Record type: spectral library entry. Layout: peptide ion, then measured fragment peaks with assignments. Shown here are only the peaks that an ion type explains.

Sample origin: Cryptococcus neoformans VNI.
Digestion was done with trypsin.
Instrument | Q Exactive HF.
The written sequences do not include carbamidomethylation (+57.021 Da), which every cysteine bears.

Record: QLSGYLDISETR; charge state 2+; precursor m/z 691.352
60.05; 8 <imm S> / 84.04; 9 <imm E-H2O> /
86.10; 82 <imm L/I> / 101.07; 22 <a1> /
102.06; 9 <imm E> / 136.08; 41 <imm Y> /
175.12; 17 <y1> / 183.11; 6 <int. LS-H2O> /
189.09; 9 <int. SE-CO> / 201.12; 7 <int. LS> /
214.15; 100 <a2> / 217.08; 6 <int. SE> /
224.14; 22 <b2-H2O> / 225.12; 17 <b2-NH3> /
229.12; 4 <int. LD> / 242.15; 69 <b2> /
276.17; 27 <y2> / 308.12; 8 <int. SGY> /
311.17; 9 <b3-H2O> / 312.15; 8 <b3-NH3> /
329.18; 8 <b3> / 368.19; 6 <b4-H2O> /
369.18; 30 <b4-NH3> / 387.20; 6 <y3-H2O> /
405.21; 9 <y3> / 421.20; 5 <int. LSGY> /
474.23; 8 <y4-H2O> / 492.24; 48 <y4> /
531.26; 5 <b5-H2O> / 532.24; 30 <b5-NH3> /
605.32; 29 <y5> / 645.33; 7 <b6-NH3> /
682.35; 45 <precursor-H2O^2+> / 720.35; 35 <y6> /
833.43; 26 <y7>
Confidence: secure